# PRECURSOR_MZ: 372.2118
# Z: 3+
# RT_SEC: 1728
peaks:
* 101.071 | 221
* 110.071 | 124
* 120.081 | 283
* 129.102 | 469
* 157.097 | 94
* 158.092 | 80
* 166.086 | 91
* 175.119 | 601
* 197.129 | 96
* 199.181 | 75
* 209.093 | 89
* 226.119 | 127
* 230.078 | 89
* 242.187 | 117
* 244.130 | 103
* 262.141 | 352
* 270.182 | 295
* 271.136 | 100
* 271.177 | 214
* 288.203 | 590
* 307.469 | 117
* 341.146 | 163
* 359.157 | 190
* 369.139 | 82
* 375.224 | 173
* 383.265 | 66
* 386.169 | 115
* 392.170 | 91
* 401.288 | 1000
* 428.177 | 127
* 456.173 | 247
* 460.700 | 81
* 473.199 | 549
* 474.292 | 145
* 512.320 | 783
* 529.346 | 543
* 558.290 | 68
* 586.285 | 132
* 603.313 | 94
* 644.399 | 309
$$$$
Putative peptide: DKDNLQILR, very high
PTMs: none | Calculated monoisotopic mass: 1113.6142 Da | Mass error: -0.6 ppm | Backbone bonds with an ion: 7 of 8 | Measured neutral mass: 1113.614 Da | Specificity: one end was not made by the enzyme
Identified fragments:
401.288 y3+
512.320 y4-NH3+
175.119 y1+
288.203 y2+
473.199 b4+
529.346 y4+
456.173 b4-NH3+
101.071 immonium Q
271.177 y2-NH3+
359.157 b3+
341.146 b3-H2O+
586.285 b5+
226.119 b2-H2O+
244.130 b2+
230.078 int(DN)
158.092 y1-NH3+
558.290 a5+

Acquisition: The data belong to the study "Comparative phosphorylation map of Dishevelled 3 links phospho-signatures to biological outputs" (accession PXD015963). Sample organism: Homo sapiens. Recorded for this sample: strain: HEK293T; material: cells, anti-FLAG immunoprecipitate (DVL3 gel band); genotype: FLAG-DVL3 overexpression; treatment: PKCδ co-expression; extract: unenriched digest. Enzyme: trypsin. Fragmentation was carried out by HCD, with LTQ Orbitrap Elite as the instrument.